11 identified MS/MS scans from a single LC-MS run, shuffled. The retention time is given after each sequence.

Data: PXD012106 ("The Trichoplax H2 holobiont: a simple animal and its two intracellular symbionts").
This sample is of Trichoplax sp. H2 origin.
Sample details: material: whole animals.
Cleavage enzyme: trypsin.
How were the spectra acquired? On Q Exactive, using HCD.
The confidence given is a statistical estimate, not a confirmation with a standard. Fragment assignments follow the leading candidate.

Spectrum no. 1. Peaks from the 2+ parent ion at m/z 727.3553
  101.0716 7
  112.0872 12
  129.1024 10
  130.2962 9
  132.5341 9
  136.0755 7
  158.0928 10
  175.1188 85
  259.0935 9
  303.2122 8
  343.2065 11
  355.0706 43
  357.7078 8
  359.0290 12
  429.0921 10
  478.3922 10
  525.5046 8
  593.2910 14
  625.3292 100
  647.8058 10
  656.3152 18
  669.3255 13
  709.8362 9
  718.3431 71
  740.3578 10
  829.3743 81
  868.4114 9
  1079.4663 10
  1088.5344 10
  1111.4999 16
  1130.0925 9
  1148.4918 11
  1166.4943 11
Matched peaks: {"175.1188": "y1", "625.3292": "y5", "740.3578": "y6", "868.4114": "y7", "1111.4999": "y9", "343.2065": "b3", "829.3743": "b7", "1079.4663": "b9", "1166.4943": "b10", "158.0928": "y1-NH3", "1148.4918": "b10-H2O", "718.3431": "parent-H2O²⁺", "101.0716": "imm(Q)", "112.0872": "imm(R-NH3)", "136.0755": "imm(Y)"}
Top candidate: VSRNEQDSYSIR
ID confidence: high, 99%
RT: 49.5 min

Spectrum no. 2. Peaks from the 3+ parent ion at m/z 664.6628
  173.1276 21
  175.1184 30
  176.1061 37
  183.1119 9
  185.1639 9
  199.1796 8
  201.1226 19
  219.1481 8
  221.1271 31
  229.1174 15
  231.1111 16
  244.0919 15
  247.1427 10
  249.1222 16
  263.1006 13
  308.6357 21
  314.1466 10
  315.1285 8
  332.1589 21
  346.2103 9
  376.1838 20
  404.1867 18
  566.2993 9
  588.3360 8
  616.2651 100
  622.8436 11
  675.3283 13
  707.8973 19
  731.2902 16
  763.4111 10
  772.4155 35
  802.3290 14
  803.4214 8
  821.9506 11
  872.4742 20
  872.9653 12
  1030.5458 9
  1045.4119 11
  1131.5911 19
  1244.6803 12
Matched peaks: {"175.1184": "y1", "404.1867": "y3", "616.2651": "y5", "308.6357": "y5²⁺", "731.2902": "y6", "802.3290": "y7", "1045.4119": "y9", "263.1006": "b2", "376.1838": "b3", "315.1285": "int(DQA)", "346.2103": "int(FVV)"}
Top candidate: FDLIFVVLDQADPDNDR
ID confidence: high, 98%
Likely also present: FTTVEGLLTNLKEELER (3+), giving b2 249.1222, y5 675.3283, y6 803.4214, y8 1030.5458, y9 1131.5911, y10 1244.6803
RT: 417.0 min

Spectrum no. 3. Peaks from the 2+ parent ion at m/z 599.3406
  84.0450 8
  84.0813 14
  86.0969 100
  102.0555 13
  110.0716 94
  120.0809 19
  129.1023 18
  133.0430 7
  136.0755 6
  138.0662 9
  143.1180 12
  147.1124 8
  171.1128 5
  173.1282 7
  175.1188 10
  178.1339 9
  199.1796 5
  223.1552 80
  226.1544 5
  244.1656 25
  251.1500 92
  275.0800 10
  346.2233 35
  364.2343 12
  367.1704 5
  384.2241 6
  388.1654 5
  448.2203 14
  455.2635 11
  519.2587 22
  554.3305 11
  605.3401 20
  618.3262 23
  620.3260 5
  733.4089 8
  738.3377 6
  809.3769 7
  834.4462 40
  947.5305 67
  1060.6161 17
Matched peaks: {"175.1188": "y1", "605.3401": "y5", "834.4462": "y7", "947.5305": "y8", "1060.6161": "y9", "251.1500": "b2", "364.2343": "b3", "346.2233": "b3-H2O", "223.1552": "a2", "143.1180": "int(LG-CO)", "171.1128": "int(LG)", "84.0450": "imm(Q-NH3)", "86.0969": "imm(L/I)", "110.0716": "imm(H)", "136.0755": "imm(Y)"}
Top candidate: HLITQPLGYR
ID confidence: high, 99%
RT: 111.1 min

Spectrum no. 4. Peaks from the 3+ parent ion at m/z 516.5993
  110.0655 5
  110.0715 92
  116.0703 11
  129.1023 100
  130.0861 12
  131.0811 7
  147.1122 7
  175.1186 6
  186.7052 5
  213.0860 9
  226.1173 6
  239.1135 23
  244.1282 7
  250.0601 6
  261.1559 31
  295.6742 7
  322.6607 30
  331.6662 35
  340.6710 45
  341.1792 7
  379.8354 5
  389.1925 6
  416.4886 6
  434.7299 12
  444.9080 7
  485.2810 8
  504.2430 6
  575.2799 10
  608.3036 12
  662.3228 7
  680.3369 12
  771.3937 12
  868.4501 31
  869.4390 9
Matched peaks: {"147.1122": "y1", "261.1559": "y2", "131.0811": "y2²⁺", "504.2430": "y4", "575.2799": "y5", "771.3937": "y7", "868.4501": "y8", "434.7299": "y8²⁺", "239.1135": "b2", "680.3369": "b6", "340.6710": "b6²⁺", "389.1925": "b7²⁺", "129.1023": "y1-H2O", "130.0861": "y1-NH3", "244.1282": "y2-NH3", "226.1173": "b4-NH3²⁺", "662.3228": "b6-H2O", "331.6662": "b6-H2O²⁺", "213.0860": "int(PD)", "341.1792": "int(KPD)", "608.3036": "int(PPVAQD)", "110.0715": "imm(H)"}
Top candidate: HTTKPDPPVAQDNK
ID confidence: high, 99%
RT: 38.4 min

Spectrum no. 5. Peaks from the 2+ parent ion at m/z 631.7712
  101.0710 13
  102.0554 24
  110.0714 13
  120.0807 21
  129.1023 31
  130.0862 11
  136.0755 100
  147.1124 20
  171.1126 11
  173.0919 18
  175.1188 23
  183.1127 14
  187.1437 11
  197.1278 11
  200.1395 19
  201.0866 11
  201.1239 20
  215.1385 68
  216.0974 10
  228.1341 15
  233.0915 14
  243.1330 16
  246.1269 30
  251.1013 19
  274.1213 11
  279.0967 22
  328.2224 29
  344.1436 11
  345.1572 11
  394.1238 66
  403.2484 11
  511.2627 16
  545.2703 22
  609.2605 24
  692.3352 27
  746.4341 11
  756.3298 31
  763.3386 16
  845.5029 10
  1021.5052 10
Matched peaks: {"175.1188": "y1", "609.2605": "y5", "756.3298": "y6", "279.0967": "b2", "394.1238": "b3", "545.2703": "y5-CH4SO", "692.3352": "y6-CH4SO", "251.1013": "a2", "344.1436": "int(DDL)", "102.0554": "imm(E)", "120.0807": "imm(F)", "136.0755": "imm(Y)"}
Top candidate: YDDLFSAEM[+15.9949]R
ID confidence: high, 99%
RT: 152.6 min

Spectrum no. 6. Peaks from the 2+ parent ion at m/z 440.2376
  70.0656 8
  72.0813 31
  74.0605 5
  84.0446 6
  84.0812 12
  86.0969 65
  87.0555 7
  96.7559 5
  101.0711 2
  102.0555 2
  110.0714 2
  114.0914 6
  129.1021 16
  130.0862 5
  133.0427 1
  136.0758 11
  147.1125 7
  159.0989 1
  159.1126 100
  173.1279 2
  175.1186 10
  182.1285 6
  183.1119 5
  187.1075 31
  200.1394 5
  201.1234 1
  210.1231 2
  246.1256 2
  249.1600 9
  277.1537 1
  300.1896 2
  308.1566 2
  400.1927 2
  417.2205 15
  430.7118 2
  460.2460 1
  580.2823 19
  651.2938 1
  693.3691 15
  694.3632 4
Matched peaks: {"175.1186": "y1", "417.2205": "y3", "580.2823": "y4", "693.3691": "y5", "187.1075": "b2", "300.1896": "b3", "400.1927": "y3-NH3", "159.1126": "a2", "249.1600": "int(LY-CO)", "277.1537": "int(LY)", "72.0813": "imm(V)", "84.0446": "imm(Q-NH3)", "86.0969": "imm(L/I)", "87.0555": "imm(N)", "101.0711": "imm(Q)", "136.0758": "imm(Y)"}
Top candidate: SVLYQNR
ID confidence: fairly high, 90%
RT: 55.2 min

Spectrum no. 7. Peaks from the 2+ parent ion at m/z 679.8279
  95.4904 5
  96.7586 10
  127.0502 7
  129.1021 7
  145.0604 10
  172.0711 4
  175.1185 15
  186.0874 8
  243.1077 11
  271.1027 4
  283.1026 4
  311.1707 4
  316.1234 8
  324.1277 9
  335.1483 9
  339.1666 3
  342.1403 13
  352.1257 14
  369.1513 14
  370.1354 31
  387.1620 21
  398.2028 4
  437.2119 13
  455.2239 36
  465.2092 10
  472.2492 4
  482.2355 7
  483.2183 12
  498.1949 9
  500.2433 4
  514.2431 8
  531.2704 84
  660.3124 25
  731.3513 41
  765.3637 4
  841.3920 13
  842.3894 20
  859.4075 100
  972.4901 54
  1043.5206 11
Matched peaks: {"175.1185": "y1", "335.1483": "y2", "531.2704": "y4", "660.3124": "y5", "731.3513": "y6", "859.4075": "y7", "972.4901": "y8", "1043.5206": "y9", "145.0604": "b2", "316.1234": "b4", "387.1620": "b5", "500.2433": "b6", "514.2431": "y4-NH3", "841.3920": "y7-H2O", "842.3894": "y7-NH3", "127.0502": "b2-H2O", "369.1513": "b5-H2O", "370.1354": "b5-NH3", "482.2355": "b6-H2O", "483.2183": "b6-NH3", "472.2492": "a6", "172.0711": "int(GN)", "186.0874": "int(NA)", "243.1077": "int(GNA)"}
Top candidate: GSGNAIQAEPVC[+57.0215]R
ID confidence: high, 99%
RT: 71.1 min

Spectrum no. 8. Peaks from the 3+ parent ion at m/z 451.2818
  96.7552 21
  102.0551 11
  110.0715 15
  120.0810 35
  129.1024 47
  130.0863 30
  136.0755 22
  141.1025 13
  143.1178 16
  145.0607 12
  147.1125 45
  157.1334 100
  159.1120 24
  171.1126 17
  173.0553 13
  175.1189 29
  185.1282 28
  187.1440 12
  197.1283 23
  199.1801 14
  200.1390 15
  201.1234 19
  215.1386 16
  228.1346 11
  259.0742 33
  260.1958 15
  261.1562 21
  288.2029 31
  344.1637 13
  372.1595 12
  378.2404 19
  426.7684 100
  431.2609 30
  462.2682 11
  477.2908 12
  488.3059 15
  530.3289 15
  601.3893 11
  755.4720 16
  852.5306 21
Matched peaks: {"175.1189": "y1", "288.2029": "y2", "755.4720": "y6", "378.2404": "y6²⁺", "852.5306": "y7", "426.7684": "y7²⁺", "477.2908": "y8²⁺", "185.1282": "b2", "157.1334": "a2", "102.0551": "imm(E)"}
Top candidate: ALLTTPPLKEIR
ID confidence: high, 98%
RT: 165.1 min

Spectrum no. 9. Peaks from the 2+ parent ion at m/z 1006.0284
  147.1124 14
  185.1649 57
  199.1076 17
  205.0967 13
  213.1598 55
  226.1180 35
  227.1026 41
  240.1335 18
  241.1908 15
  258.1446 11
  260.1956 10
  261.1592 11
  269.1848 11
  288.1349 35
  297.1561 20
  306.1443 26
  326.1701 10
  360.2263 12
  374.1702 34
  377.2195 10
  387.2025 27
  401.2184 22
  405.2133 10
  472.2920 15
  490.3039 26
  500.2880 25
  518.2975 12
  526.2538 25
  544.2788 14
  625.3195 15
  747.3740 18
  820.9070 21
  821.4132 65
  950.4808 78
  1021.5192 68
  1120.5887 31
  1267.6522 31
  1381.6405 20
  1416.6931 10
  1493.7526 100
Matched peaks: {"147.1124": "y1", "526.2538": "y4", "625.3195": "y5", "950.4808": "y8", "1021.5192": "y9", "1120.5887": "y10", "1267.6522": "y11", "1493.7526": "y13", "747.3740": "y13²⁺", "213.1598": "b2", "360.2263": "b3", "518.2975": "b5", "258.1446": "y2-H2O", "500.2880": "b5-H2O", "185.1649": "a2", "490.3039": "a5", "199.1076": "int(TP)", "205.0967": "int(FG)", "227.1026": "int(PE)", "261.1592": "int(LF)", "288.1349": "int(FGT-H2O)", "306.1443": "int(FGT)", "326.1701": "int(PEV)", "374.1702": "int(PEF)", "544.2788": "int(PEFVA)"}
Top candidate: VLFGTPEFVAPEVVSYEK
ID confidence: high, 99%
RT: 383.7 min

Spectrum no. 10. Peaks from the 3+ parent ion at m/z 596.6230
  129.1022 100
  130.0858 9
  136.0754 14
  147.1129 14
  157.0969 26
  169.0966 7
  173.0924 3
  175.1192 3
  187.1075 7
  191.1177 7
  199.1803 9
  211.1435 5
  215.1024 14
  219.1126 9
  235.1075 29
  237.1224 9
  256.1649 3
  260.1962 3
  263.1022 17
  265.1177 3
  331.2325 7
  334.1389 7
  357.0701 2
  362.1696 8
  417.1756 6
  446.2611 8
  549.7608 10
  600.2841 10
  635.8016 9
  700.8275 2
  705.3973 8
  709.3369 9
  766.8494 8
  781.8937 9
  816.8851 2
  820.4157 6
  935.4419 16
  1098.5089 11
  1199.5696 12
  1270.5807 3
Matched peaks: {"147.1129": "y1", "260.1962": "y2", "331.2325": "y3", "446.2611": "y4", "705.3973": "y6", "820.4157": "y7", "935.4419": "y8", "1098.5089": "y9", "549.7608": "y9²⁺", "1199.5696": "y10", "600.2841": "y10²⁺", "1270.5807": "y11", "635.8016": "y11²⁺", "709.3369": "y12²⁺", "766.8494": "y13²⁺", "157.0969": "b2", "256.1649": "b3", "130.0858": "y1-NH3", "700.8275": "y12-NH3²⁺", "129.1022": "a2", "173.0924": "int(AT)", "187.1075": "int(VD-CO)", "191.1177": "int(FA-CO)", "215.1024": "int(VD)", "219.1126": "int(FA)", "235.1075": "int(DF-CO)", "237.1224": "int(TY-CO)", "263.1022": "int(DF)", "265.1177": "int(TY)", "334.1389": "int(DFA)", "362.1696": "int(VDF)", "136.0754": "imm(Y)"}
Top candidate: GVVDFATYDDMKDALK
ID confidence: high, 99%
RT: 345.1 min

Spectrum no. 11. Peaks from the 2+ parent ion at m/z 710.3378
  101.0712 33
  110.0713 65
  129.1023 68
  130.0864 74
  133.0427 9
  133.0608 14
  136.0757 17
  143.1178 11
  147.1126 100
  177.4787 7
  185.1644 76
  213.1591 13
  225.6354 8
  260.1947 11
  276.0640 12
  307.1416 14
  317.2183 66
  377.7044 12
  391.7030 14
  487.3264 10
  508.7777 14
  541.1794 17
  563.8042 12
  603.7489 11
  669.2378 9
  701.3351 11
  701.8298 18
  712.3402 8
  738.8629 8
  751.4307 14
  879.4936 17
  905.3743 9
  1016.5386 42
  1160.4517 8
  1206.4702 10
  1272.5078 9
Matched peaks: {"147.1126": "y1", "260.1947": "y2", "317.2183": "y3", "487.3264": "y5", "751.4307": "y7", "879.4936": "y8", "1016.5386": "y9", "508.7777": "y9²⁺", "276.0640": "b2", "541.1794": "b4", "669.2378": "b5", "129.1023": "y1-H2O", "130.0864": "y1-NH3", "563.8042": "y10-H2O²⁺", "701.3351": "parent-H2O²⁺", "701.8298": "parent-NH3²⁺", "101.0712": "imm(Q)", "110.0713": "imm(H)", "133.0427": "imm(C(cam))", "136.0757": "imm(Y)"}
Top candidate: DC[+57.0215]QHQTYGIGIK
ID confidence: high, 99%
RT: 88.1 min